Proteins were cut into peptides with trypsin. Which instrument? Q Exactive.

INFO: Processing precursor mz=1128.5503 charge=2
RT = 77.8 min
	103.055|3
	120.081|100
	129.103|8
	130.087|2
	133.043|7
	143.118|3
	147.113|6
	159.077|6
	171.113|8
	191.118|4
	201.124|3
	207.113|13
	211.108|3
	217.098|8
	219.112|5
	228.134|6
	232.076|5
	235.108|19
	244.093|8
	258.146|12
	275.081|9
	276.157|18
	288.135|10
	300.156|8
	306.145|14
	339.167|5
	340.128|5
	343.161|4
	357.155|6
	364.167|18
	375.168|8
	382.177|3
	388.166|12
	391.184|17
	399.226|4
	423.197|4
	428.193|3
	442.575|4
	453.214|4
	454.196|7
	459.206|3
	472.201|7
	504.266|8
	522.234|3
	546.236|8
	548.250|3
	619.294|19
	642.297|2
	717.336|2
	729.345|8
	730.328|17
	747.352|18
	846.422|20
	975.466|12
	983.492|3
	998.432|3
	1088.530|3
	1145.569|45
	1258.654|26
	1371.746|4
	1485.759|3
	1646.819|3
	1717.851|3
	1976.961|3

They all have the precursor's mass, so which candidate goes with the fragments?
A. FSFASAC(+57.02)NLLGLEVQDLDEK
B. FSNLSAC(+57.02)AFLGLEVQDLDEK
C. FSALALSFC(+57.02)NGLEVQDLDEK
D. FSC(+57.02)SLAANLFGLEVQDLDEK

Choose A, FSFASAC(+57.02)NLLGLEVQDLDEK. In terms of matched b and y ions, the counts are 15 for A, 13 for B, 12 for C and 11 for D.

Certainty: confident
Fragment ions:
ion	m/z
y1	147.113
y2	276.157
y3	391.184
y4	504.266
y5	619.294
y6	747.352
y7	846.422
y8	975.466
y10	1145.569
y11	1258.654
y12	1371.746
b2	235.108
b3	382.177
b4	453.214
b9	998.432
y1-H2O	129.103
y1-NH3	130.087
y2-H2O	258.146
y6-H2O	729.345
y6-NH3	730.328
b2-H2O	217.098
b3-H2O	364.167
b5-H2O	522.234
a2	207.113
LG-CO internal	143.118
AS internal	159.077
LG internal	171.113
FA-CO internal	191.118
FA internal	219.112
NL internal	228.134
AC(+57.02) internal	232.076
QD internal	244.093
C(+57.02)N internal	275.081
SFA-H2O internal	288.135
GLE internal	300.156
SFA internal	306.145
VQD internal	343.161
C(+57.02)NL internal	388.166
GLEV internal	399.226
AC(+57.02)NL internal	459.206
EVQD internal	472.201
immonium F	120.081
immonium C(cam)	133.043